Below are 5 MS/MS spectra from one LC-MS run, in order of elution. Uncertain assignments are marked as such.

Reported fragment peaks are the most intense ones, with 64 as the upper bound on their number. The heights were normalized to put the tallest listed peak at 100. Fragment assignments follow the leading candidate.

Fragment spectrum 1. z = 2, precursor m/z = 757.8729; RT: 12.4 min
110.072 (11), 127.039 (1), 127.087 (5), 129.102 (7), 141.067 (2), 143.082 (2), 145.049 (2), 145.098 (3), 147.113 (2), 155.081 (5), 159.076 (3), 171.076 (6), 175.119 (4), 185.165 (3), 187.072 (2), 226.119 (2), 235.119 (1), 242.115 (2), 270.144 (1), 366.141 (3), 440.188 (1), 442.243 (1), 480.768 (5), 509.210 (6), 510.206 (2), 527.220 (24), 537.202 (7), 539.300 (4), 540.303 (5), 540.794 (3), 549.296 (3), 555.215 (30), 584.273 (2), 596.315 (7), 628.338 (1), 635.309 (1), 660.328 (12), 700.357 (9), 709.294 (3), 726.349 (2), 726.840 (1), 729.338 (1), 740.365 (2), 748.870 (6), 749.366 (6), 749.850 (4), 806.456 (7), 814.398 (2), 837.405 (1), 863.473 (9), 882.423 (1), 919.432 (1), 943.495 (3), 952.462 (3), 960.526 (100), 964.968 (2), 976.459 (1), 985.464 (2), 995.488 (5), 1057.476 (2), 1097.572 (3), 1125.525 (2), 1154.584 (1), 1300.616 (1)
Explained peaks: y1 175.119, y4 442.243, y5 539.300, y6 596.315, y8 806.456, y9 863.473, y10 960.526, y10++ 480.768, y11 1097.572, y11++ 549.296, y15++ 700.357, b6 555.215, b8 709.294, b10 919.432, b11 976.459, y10-NH3 943.495, b6-H2O 537.202, a6 527.220, p-H2O++ 748.870, p-NH3++ 749.366, int PG-CO 127.087, int GT-H2O 141.067, int P[Oxidation]G-CO 143.082, int PG 155.081, int GT 159.076, int P[Oxidation]G 171.076, int HP 235.119, imm. H 110.072
Call: DGTSGHPGPIGPP[Oxidation]GPR
Posterior probability: 0.70

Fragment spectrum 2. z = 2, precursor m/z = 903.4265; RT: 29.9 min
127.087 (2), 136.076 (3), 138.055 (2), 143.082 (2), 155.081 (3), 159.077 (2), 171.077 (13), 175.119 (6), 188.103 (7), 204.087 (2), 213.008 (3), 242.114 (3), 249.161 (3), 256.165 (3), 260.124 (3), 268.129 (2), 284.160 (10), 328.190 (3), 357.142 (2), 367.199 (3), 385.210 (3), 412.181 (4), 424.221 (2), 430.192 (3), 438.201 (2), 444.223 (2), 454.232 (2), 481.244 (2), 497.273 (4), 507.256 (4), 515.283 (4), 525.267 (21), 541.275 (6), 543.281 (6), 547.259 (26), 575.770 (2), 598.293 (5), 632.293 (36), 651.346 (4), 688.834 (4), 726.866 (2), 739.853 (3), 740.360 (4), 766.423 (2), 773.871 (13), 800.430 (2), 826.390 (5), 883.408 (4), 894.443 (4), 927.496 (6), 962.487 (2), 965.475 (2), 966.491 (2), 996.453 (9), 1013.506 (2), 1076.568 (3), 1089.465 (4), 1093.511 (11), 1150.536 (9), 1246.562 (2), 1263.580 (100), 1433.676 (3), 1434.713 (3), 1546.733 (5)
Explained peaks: y1 175.119, y4 444.223, y5 541.275, y6 598.293, y8 826.390, y9 883.408, y10 996.453, y11 1093.511, y11++ 547.259, y12 1150.536, y12++ 575.770, y13 1263.580, y13++ 632.293, y14++ 688.834, y15 1433.676, y16 1546.733, y16++ 773.871, b2 159.077, b3 260.124, b5 430.192, b6 543.281, y13-NH3 1246.562, b3-H2O 242.114, b5-H2O 412.181, b6-H2O 525.267, a6 515.283, int GP-CO 127.087, int P[Oxidation]G-CO 143.082, int GP 155.081, int P[Oxidation]G 171.077, int P[Oxidation]GP 268.129, int P[Oxidation]GL 284.160, int TP[Oxidation]GL 385.210, int P[Oxidation]GPP[Oxidation]G 438.201, int P[Oxidation]GLP[Oxidation]G 454.232
Call: TGTP[Oxidation]GLP[Oxidation]GPP[Oxidation]GPMGPPGDR
Posterior probability: 0.75

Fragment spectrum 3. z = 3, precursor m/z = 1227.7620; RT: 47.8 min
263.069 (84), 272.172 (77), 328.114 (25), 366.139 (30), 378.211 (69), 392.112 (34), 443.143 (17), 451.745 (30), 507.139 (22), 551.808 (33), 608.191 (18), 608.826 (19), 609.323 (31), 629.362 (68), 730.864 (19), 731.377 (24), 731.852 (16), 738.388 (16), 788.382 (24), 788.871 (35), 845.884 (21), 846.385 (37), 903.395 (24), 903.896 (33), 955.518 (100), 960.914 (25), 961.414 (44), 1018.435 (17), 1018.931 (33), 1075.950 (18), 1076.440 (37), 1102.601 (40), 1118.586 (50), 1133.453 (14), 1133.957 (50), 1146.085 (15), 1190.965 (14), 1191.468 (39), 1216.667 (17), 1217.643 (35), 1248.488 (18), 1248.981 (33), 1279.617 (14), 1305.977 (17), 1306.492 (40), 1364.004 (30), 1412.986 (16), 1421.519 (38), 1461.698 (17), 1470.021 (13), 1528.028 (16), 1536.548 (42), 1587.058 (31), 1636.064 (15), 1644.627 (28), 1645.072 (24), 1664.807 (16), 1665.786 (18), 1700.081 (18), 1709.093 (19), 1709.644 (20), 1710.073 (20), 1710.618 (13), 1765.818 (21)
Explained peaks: y2 272.172, y6++ 378.211, y7++ 451.745, y9 1102.601, y9++ 551.808, y10 1217.643, y10++ 609.323, y12 1461.698, y13++ 788.871, y14++ 846.385, y15++ 903.896, y16++ 961.414, y17++ 1018.931, y18++ 1076.440, y19++ 1133.957, y20++ 1191.468, y21++ 1248.981, y22++ 1306.492, y23++ 1364.004, y24++ 1421.519, y26++ 1536.548, y27++ 1587.058, y29++ 1709.093, b2 263.069, b3 392.112, b4 507.139, b5 608.191, y6-NH3 738.388, y24-NH3++ 1412.986, y25-H2O++ 1470.021, y26-NH3++ 1528.028, y28-NH3++ 1636.064, y29-H2O++ 1700.081, b3-CH4SO 328.114, b4-CH4SO 443.143
Call: DM[Oxidation]EDTDDDDDDDDDDDDDDEDN[Deamidated]SLFPTREPR via the M+2 peak
Posterior probability: 0.90
Matched intensity: 62%
Bonds covered: 22 of 30
Species: Homo sapiens

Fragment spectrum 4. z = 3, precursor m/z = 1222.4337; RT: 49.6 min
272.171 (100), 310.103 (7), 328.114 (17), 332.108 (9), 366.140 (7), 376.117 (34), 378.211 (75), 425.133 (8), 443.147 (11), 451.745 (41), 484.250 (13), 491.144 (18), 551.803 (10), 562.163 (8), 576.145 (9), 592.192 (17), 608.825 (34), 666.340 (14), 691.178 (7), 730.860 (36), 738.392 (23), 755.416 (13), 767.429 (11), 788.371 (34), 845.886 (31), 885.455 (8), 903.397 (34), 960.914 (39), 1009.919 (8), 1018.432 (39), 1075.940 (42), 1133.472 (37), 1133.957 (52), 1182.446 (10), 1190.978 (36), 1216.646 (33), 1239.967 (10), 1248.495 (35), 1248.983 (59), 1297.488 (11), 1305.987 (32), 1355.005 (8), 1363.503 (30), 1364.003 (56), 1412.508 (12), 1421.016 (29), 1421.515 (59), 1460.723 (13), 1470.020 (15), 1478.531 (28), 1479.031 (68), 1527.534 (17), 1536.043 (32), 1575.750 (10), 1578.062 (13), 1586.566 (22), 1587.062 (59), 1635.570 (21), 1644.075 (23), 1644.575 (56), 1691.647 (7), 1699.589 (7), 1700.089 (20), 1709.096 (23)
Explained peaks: y2 272.171, y6 755.416, y6++ 378.211, y7++ 451.745, y9++ 551.803, y10 1216.646, y10++ 608.825, y11++ 666.340, y12 1460.723, y12++ 730.860, y13 1575.750, y13++ 788.371, y14++ 845.886, y15++ 903.397, y16++ 960.914, y17++ 1018.432, y18++ 1075.940, y20++ 1190.978, y21++ 1248.495, y22++ 1305.987, y23++ 1363.503, y24++ 1421.016, y25++ 1478.531, y26++ 1536.043, y27++ 1586.566, y28++ 1644.075, b3 376.117, b4 491.144, b5 592.192, y6-NH3 738.392, y7-NH3 885.455, y17-NH3++ 1009.919, y20-NH3++ 1182.446, y21-NH3++ 1239.967, y22-NH3++ 1297.488, y23-NH3++ 1355.005, y24-NH3++ 1412.508, y25-NH3++ 1470.020, y26-NH3++ 1527.534, y27-NH3++ 1578.062, y28-NH3++ 1635.570, y29-H2O++ 1699.589, y29-NH3++ 1700.089, int DTD 332.108, int PTRE 484.250, y23++ iso1 1364.003, y24++ iso1 1421.515, y25++ iso1 1479.031, y27++ iso1 1587.062, y28++ iso1 1644.575
Call: DMEDTDDDDDDDDDDDDDDEDNSLFPTREPR via the M+3 peak
Posterior probability: 0.99
Matched intensity: 84%
Bonds covered: 22 of 30
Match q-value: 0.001
Species: Homo sapiens

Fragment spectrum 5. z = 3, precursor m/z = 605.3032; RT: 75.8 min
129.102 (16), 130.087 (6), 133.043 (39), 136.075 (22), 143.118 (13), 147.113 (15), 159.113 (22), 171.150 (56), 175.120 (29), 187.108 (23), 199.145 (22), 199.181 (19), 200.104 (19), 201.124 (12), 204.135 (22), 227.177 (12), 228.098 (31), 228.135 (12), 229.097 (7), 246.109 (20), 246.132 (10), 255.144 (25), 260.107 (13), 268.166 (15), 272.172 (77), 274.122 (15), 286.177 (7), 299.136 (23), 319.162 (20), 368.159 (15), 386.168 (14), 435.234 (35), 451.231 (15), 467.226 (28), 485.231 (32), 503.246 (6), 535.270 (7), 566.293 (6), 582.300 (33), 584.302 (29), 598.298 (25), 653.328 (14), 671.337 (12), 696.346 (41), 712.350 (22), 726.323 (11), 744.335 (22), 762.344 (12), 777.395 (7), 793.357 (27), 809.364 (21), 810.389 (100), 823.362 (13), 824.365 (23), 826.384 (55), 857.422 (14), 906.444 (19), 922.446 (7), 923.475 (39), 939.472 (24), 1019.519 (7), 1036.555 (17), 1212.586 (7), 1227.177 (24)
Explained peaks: none
Call: no reliable match

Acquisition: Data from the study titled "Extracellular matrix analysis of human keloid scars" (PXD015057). The biological material was derived from Homo sapiens. Experimental condition: material: dermis (de-epithelialized skin); extract: 0.5 M sodium chloride (loosely bound ECM fraction). Digestion: trypsin. Acquisition was done on Q Exactive.